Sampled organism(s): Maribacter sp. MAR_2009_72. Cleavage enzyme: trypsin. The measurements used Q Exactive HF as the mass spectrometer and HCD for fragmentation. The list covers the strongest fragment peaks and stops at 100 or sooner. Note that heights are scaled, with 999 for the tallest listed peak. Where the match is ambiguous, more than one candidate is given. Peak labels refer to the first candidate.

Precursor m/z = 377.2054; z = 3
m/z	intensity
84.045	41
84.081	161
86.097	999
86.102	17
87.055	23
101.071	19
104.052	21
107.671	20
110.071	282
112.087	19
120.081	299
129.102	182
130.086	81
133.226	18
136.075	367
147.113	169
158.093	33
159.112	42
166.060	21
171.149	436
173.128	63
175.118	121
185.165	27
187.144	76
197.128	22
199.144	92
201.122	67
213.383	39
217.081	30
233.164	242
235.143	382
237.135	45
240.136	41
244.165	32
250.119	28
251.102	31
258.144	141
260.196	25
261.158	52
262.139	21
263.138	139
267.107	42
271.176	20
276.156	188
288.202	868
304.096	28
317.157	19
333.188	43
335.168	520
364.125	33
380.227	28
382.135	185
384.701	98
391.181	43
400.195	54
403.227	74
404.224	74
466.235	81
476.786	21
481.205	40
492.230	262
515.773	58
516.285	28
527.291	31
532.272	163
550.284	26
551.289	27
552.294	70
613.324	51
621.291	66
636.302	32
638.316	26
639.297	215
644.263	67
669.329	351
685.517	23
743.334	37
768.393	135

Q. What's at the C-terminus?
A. Arginine, i.e. R.

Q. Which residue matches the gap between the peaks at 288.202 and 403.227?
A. Observed difference: 115.025. Matching residue: aspartate (D). Residue mass: 115.027.

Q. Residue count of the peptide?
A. The peptide has 9 residues.

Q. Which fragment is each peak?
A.
175.12 → y(1)
288.20 → y(2)
403.23 → y(3)
532.27 → y(4)
669.33 → y(5)
335.17 → y(5)^2+
768.39 → y(6)
384.70 → y(6)^2+
466.24 → y(7)^2+
515.77 → y(8)^2+
199.14 → b(2)
158.09 → y(1)-NH3
271.18 → y(2)-NH3
171.15 → a(2)
235.14 → internal-VY-CO
237.14 → internal-VH
263.14 → internal-VY
267.11 → internal-HE
364.13 → internal-HED-H2O
382.14 → internal-HED
400.20 → internal-YVH
481.21 → internal-VHED
84.05 → immonium E-H2O
86.10 → immonium L/I
110.07 → immonium H
112.09 → immonium R-NH3
136.08 → immonium Y

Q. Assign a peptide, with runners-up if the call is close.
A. VVYVHEDIR, firm

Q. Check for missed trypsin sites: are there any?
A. Zero missed sites.